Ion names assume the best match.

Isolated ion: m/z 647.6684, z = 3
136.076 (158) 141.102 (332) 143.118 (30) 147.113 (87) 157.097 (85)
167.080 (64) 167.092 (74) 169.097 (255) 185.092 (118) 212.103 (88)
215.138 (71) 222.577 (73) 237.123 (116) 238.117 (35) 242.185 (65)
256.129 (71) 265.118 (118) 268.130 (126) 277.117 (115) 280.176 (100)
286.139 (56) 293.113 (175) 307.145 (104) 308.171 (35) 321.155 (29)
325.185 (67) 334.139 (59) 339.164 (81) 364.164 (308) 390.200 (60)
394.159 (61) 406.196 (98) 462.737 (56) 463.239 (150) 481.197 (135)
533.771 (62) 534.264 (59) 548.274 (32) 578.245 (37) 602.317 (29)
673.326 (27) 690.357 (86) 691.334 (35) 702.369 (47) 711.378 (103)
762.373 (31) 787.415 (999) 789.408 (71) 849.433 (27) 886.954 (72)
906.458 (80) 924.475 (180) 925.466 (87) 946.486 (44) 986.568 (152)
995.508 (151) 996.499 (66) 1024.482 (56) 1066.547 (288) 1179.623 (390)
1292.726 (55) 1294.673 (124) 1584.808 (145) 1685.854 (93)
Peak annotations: 136.076 Imm-Y, 141.102 a2+, 147.113 y1+, 157.097 internal VG, 167.080 internal PS-H2O, 169.097 b2+, 185.092 internal PS, 212.103 internal PN, 237.123 internal TY-CO, 238.117 b3-H2O+, 256.129 b3+, 265.118 internal TY, 268.130 internal PST-H2O, 286.139 internal PST, 293.113 internal YE, 307.145 y2+, 325.185 internal PNI, 339.164 b4-H2O+, 364.164 y3+, 394.159 internal TYE, 406.196 internal YEI, 462.737 y8++, 463.239 y4+, 533.771 y10++, 578.245 internal PSTYE, 673.326 y6-NH3+, 690.357 y6+, 691.334 internal PSTYEI, 702.369 y13-H2O++, 711.378 y13++, 762.373 b7+, 787.415 y7+, 789.408 b15++, 886.954 y16++, 924.475 y8+, 946.486 b9+, 995.508 y9+, 1066.547 y10+, 1179.623 y11+, 1292.726 y12+, 1584.808 y14+, 1685.854 y15+
Proposed peptides: {"APSTYEILAAHPNIVGC[+57.0215]K": 0.99}
Formula: C86H137N23O26S
Calculated monoisotopic mass: 1939.9826 Da
Error: +0.4 ppm
Explained intensity: 79%
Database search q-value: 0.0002
From protein: Dihydrodipicolinate synthase (BJF96_g2661, A0A2J8D6K8)
Species: Verticillium dahliae

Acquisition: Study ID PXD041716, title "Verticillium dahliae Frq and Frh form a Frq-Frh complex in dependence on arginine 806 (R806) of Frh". Derived from Verticillium dahliae JR2. Sample conditions: strain: JR2; material: mycelium; medium: simulated xylem medium; time: 2 days; extract: GFP pull-down eluate. Proteins were cut into peptides with trypsin. Mass spectrometer: Q Exactive HF. Multiply charged fragments may be listed at their singly charged m/z, since the data were charge-deconvoluted.